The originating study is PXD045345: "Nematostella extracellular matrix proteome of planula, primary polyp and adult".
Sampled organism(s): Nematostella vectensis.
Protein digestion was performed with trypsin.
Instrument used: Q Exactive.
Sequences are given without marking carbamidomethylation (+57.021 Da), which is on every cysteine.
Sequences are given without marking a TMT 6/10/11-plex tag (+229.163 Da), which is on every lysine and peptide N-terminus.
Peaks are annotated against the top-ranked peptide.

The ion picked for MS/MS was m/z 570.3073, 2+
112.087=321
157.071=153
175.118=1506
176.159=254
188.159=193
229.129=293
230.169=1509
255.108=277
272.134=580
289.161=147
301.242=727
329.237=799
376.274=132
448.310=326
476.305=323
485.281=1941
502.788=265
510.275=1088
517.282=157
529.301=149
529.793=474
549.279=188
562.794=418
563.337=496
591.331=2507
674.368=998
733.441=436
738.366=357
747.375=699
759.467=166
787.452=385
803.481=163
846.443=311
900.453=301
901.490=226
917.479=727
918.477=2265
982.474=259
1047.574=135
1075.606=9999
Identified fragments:
m/z 175.118: y1
m/z 289.161: y2
m/z 549.279: y4
m/z 329.237: b1
m/z 476.305: b2
m/z 591.331: b3
m/z 738.366: b4
m/z 272.134: y2-NH3
m/z 485.281: y4-CH4SO
m/z 747.375: y6-CH4SO
m/z 674.368: b4-CH4SO
m/z 787.452: b5-CH4SO
m/z 901.490: b6-CH4SO
m/z 301.242: a1
m/z 448.310: a2
m/z 563.337: a3
m/z 112.087: immonium R-NH3
m/z 230.169: tag ion
Proposed sequence: VFDM(+15.99)INR (99%)
Mods: oxidation on M4
Formula: C47[13C]4H83N12[15N]O14S
Theoretical neutral mass: 1138.6008 Da
Precursor mass error: -0.6 ppm
Explained intensity: 43%
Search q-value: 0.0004
From protein: RNA helicase (NEMVEDRAFT_v1g236625, A7RTJ5)
Organism: Nematostella vectensis
Observed mass: 1138.600 Da
Order taken from the database: none